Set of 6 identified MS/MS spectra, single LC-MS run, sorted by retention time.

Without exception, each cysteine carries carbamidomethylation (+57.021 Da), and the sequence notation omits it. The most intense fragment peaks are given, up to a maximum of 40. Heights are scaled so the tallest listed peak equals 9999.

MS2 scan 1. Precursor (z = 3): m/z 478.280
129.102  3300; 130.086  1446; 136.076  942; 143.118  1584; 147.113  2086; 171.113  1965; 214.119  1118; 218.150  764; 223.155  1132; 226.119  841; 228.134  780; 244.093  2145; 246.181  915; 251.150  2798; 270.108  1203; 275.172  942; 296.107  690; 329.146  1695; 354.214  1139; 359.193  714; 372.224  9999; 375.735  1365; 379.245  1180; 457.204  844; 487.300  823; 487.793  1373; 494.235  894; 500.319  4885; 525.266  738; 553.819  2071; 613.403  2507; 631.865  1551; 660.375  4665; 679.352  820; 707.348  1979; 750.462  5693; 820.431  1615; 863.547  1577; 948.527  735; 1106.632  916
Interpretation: LGGVDQIHIKPGAK
Certainty: very high
Modified residues: none; Observed mass: 1431.818 Da
Peak identities:
129.102  3300 [y1-H2O]; 130.086  1446 [y1-NH3]; 136.076  942 [?]; 143.118  1584 [a2]; 147.113  2086 [y1]; 171.113  1965 [b2]; 214.119  1118 [int. GGV]; 218.150  764 [y2]; 223.155  1132 [int. IH-CO]; 226.119  841 [int. PGA]; 228.134  780 [b3]; 244.093  2145 [int. DQ]; 246.181  915 [?]; 251.150  2798 [int. IH]; 270.108  1203 [?]; 275.172  942 [y3]; 296.107  690 [?]; 329.146  1695 [int. GGVD]; 354.214  1139 [y4-H2O]; 359.193  714 [?]; 372.224  9999 [y4]; 375.735  1365 [y7^2]; 379.245  1180 [int. HIK]; 457.204  844 [?]; 487.300  823 [?]; 487.793  1373 [y9-NH3^2]; 494.235  894 [int. DQIH]; 500.319  4885 [y5]; 525.266  738 [?]; 553.819  2071 [y10^2]; 613.403  2507 [y6]; 631.865  1551 [y12^2]; 660.375  4665 [y13^2]; 679.352  820 [?]; 707.348  1979 [?]; 750.462  5693 [y7]; 820.431  1615 [b8]; 863.547  1577 [y8]; 948.527  735 [?]; 1106.632  916 [y10]

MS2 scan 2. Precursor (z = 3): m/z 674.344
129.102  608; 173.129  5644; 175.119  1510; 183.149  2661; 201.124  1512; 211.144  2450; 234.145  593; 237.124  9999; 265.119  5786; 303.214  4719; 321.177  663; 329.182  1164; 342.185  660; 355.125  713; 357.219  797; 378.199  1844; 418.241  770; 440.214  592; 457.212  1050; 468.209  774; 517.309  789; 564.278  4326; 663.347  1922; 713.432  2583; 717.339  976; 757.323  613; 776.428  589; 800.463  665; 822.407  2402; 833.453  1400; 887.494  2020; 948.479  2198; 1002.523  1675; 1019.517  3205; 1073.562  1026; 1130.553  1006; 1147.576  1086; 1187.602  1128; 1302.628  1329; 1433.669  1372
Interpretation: TYIPLMDNADSSPVVDKR
Certainty: high
Modified residues: none; Observed mass: 2020.010 Da
Peak identities:
129.102  608 [?]; 173.129  5644 [?]; 175.119  1510 [y1]; 183.149  2661 [int. IP-CO]; 201.124  1512 [?]; 211.144  2450 [int. IP]; 234.145  593 [?]; 237.124  9999 [a2]; 265.119  5786 [b2]; 303.214  4719 [y2]; 321.177  663 [?]; 329.182  1164 [?]; 342.185  660 [int. PLM]; 355.125  713 [?]; 357.219  797 [y6^2]; 378.199  1844 [b3]; 418.241  770 [y3]; 440.214  592 [?]; 457.212  1050 [int. PLMD]; 468.209  774 [?]; 517.309  789 [y4]; 564.278  4326 [?]; 663.347  1922 [?]; 713.432  2583 [y6]; 717.339  976 [y13^2]; 757.323  613 [?]; 776.428  589 [?]; 800.463  665 [y7]; 822.407  2402 [y15^2]; 833.453  1400 [?]; 887.494  2020 [y8]; 948.479  2198 [?]; 1002.523  1675 [y9]; 1019.517  3205 [?]; 1073.562  1026 [y10]; 1130.553  1006 [?]; 1147.576  1086 [?]; 1187.602  1128 [y11]; 1302.628  1329 [y12]; 1433.669  1372 [y13]

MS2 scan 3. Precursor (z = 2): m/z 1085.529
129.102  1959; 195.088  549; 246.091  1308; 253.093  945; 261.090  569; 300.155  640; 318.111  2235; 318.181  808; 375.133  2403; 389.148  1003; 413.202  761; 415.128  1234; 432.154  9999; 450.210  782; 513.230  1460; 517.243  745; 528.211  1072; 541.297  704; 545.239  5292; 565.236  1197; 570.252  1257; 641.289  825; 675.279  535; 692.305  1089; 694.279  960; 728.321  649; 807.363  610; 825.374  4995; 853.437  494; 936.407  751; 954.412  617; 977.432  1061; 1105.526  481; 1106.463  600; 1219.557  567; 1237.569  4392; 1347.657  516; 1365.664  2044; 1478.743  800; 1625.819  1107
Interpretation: [Carbamyl]-AMEGIFIKPSVEPSAGHDEL
Certainty: very high
Modified residues: carbamylation on the N-terminus; Observed mass: 2169.043 Da
Peak identities:
129.102  1959 [?]; 195.088  549 [int. GH]; 246.091  1308 [b2]; 253.093  945 [int. HD]; 261.090  569 [int. ME]; 300.155  640 [int. EGI]; 318.111  2235 [int. MEG]; 318.181  808 [int. GIF]; 375.133  2403 [b3]; 389.148  1003 [?]; 413.202  761 [int. PSVE]; 415.128  1234 [?]; 432.154  9999 [b4]; 450.210  782 [int. PSAGH]; 513.230  1460 [y4]; 517.243  745 [a5]; 528.211  1072 [?]; 541.297  704 [?]; 545.239  5292 [b5]; 565.236  1197 [int. PSAGHD]; 570.252  1257 [y5]; 641.289  825 [y6]; 675.279  535 [?]; 692.305  1089 [b6]; 694.279  960 [?]; 728.321  649 [y7]; 807.363  610 [y8-H2O]; 825.374  4995 [y8]; 853.437  494 [?]; 936.407  751 [y9-H2O]; 954.412  617 [y9]; 977.432  1061 [?]; 1105.526  481 [?]; 1106.463  600 [?]; 1219.557  567 [y12-H2O]; 1237.569  4392 [y12]; 1347.657  516 [y13-H2O]; 1365.664  2044 [y13]; 1478.743  800 [y14]; 1625.819  1107 [y15]

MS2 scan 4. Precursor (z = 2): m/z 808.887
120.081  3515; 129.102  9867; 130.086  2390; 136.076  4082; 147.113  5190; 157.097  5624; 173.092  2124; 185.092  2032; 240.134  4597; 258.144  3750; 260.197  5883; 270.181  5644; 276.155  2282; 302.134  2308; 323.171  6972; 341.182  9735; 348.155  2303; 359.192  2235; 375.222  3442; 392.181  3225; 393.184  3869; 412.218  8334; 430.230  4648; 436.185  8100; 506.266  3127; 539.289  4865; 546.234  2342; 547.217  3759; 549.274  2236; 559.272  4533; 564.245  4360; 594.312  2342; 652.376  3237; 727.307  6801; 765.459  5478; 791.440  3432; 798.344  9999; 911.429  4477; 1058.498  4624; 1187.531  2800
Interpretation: [Carbamyl]-LTTAEFLAYQCEK
Certainty: very high
Modified residues: carbamylation on the N-terminus; Observed mass: 1615.759 Da
Peak identities:
120.081  3515 [imm(F)]; 129.102  9867 [a1]; 130.086  2390 [y1-NH3]; 136.076  4082 [imm(Y)]; 147.113  5190 [y1]; 157.097  5624 [b1]; 173.092  2124 [int. TA]; 185.092  2032 [?]; 240.134  4597 [b2-H2O]; 258.144  3750 [b2]; 260.197  5883 [?]; 270.181  5644 [?]; 276.155  2282 [y2]; 302.134  2308 [int. TAE]; 323.171  6972 [?]; 341.182  9735 [b3-H2O]; 348.155  2303 [int. AEF]; 359.192  2235 [b3]; 375.222  3442 [?]; 392.181  3225 [?]; 393.184  3869 [?]; 412.218  8334 [b4-H2O]; 430.230  4648 [b4]; 436.185  8100 [y3]; 506.266  3127 [?]; 539.289  4865 [?]; 546.234  2342 [y4-H2O]; 547.217  3759 [y4-NH3]; 549.274  2236 [?]; 559.272  4533 [b5]; 564.245  4360 [y4]; 594.312  2342 [?]; 652.376  3237 [?]; 727.307  6801 [y5]; 765.459  5478 [?]; 791.440  3432 [?]; 798.344  9999 [y6]; 911.429  4477 [y7]; 1058.498  4624 [y8]; 1187.531  2800 [y9]

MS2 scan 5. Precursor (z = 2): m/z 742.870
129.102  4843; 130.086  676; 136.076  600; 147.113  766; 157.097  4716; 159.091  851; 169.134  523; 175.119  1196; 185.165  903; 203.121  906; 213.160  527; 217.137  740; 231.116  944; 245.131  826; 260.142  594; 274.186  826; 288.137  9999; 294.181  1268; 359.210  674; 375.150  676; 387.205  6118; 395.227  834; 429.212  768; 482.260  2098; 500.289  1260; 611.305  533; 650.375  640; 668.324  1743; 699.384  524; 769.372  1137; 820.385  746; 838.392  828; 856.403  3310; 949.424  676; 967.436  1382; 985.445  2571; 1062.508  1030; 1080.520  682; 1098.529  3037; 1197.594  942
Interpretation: [Carbamyl]-IMVLESTGESTFK
Certainty: very high
Modified residues: carbamylation on the N-terminus; Observed mass: 1483.725 Da
Peak identities:
129.102  4843 [a1]; 130.086  676 [y1-NH3]; 136.076  600 [?]; 147.113  766 [y1]; 157.097  4716 [b1]; 159.091  851 [?]; 169.134  523 [?]; 175.119  1196 [?]; 185.165  903 [int. VL-CO]; 203.121  906 [int. MV-CO]; 213.160  527 [int. VL]; 217.137  740 [?]; 231.116  944 [int. MV]; 245.131  826 [?]; 260.142  594 [a2]; 274.186  826 [?]; 288.137  9999 [b2]; 294.181  1268 [y2]; 359.210  674 [a3]; 375.150  676 [int. ESTG]; 387.205  6118 [b3]; 395.227  834 [y3]; 429.212  768 [?]; 482.260  2098 [y4]; 500.289  1260 [b4]; 611.305  533 [y5]; 650.375  640 [?]; 668.324  1743 [y6]; 699.384  524 [?]; 769.372  1137 [y7]; 820.385  746 [?]; 838.392  828 [y8-H2O]; 856.403  3310 [y8]; 949.424  676 [?]; 967.436  1382 [y9-H2O]; 985.445  2571 [y9]; 1062.508  1030 [?]; 1080.520  682 [y10-H2O]; 1098.529  3037 [y10]; 1197.594  942 [y11]

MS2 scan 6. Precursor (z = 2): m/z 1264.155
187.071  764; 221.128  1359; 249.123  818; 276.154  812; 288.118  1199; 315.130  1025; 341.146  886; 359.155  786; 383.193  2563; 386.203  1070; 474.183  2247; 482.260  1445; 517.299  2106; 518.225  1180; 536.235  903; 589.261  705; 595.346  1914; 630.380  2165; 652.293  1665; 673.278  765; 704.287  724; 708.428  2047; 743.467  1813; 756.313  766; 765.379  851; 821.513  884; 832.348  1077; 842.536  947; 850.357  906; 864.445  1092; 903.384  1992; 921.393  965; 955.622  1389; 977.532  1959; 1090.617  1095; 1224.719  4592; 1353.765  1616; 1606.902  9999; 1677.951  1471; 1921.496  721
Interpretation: TFTGEADQAPGVEPGDIVLLLQEK
Certainty: very high
Modified residues: none; Observed mass: 2526.295 Da
Peak identities:
187.071  764 [int. GE]; 221.128  1359 [a2]; 249.123  818 [b2]; 276.154  812 [y2]; 288.118  1199 [int. TGE]; 315.130  1025 [int. ADQ]; 341.146  886 [?]; 359.155  786 [int. TGEA]; 383.193  2563 [int. PGVE]; 386.203  1070 [y3-H2O]; 474.183  2247 [?]; 482.260  1445 [int. PGDIV]; 517.299  2106 [y4]; 518.225  1180 [b5-H2O]; 536.235  903 [b5]; 589.261  705 [b6-H2O]; 595.346  1914 [int. PGDIVL]; 630.380  2165 [y5]; 652.293  1665 [?]; 673.278  765 [?]; 704.287  724 [b7-H2O]; 708.428  2047 [?]; 743.467  1813 [y6]; 756.313  766 [?]; 765.379  851 [?]; 821.513  884 [?]; 832.348  1077 [b8-H2O]; 842.536  947 [y7]; 850.357  906 [b8]; 864.445  1092 [?]; 903.384  1992 [b9-H2O]; 921.393  965 [b9]; 955.622  1389 [y8]; 977.532  1959 [?]; 1090.617  1095 [?]; 1224.719  4592 [y11]; 1353.765  1616 [y12]; 1606.902  9999 [y15]; 1677.951  1471 [y16]; 1921.496  721 [?]

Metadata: Species of origin: Homo sapiens. Recorded for this sample: clinical group: histologically normal; time: adult; material: CD4+ T cells; extract: basic reversed-phase peptide fractionation; method: basic reversed-phase fractionation, LTQ Orbitrap Elite; fraction: 11. Precursors were fragmented using HCD.